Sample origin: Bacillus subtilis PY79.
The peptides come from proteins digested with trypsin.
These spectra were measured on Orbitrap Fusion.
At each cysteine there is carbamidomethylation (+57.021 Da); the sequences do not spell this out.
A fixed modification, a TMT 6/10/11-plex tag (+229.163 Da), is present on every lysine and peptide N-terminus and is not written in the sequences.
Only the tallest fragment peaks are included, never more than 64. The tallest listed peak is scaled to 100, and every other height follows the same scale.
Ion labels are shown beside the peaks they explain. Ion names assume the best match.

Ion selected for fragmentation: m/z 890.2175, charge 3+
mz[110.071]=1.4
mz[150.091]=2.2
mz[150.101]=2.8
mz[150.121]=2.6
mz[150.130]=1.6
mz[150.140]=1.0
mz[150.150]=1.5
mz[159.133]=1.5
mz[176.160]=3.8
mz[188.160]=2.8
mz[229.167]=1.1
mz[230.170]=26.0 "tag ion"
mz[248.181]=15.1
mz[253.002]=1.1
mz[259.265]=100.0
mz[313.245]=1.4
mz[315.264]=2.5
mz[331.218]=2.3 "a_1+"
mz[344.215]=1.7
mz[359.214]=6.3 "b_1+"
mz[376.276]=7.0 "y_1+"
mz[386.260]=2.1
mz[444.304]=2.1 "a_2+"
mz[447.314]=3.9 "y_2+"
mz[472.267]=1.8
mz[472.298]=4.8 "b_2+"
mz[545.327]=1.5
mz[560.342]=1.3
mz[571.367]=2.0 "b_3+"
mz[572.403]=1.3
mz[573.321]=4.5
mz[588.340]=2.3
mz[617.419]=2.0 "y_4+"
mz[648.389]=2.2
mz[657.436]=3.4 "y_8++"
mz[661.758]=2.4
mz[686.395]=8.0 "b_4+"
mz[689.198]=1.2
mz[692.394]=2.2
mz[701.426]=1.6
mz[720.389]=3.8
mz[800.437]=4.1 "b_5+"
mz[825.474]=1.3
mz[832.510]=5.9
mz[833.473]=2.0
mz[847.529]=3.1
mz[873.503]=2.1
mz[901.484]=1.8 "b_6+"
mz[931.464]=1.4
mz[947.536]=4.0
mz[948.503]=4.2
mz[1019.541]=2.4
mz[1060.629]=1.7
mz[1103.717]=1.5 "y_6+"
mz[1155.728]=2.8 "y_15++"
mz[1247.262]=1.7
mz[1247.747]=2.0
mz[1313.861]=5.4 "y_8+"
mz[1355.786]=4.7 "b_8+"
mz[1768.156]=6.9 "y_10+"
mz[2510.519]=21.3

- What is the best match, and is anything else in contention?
  ELVDNTPKPLKEGIAK
Confidence: 99%

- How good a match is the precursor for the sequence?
  Calc. m/z 890.2188, error -1.5 ppm.

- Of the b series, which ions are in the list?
  b1, b2, b3, b4, b5, b6 and b8.

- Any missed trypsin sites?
  1 missed, following K11.

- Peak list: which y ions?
  y1, y2, y4, y6, y8, y10 and y15.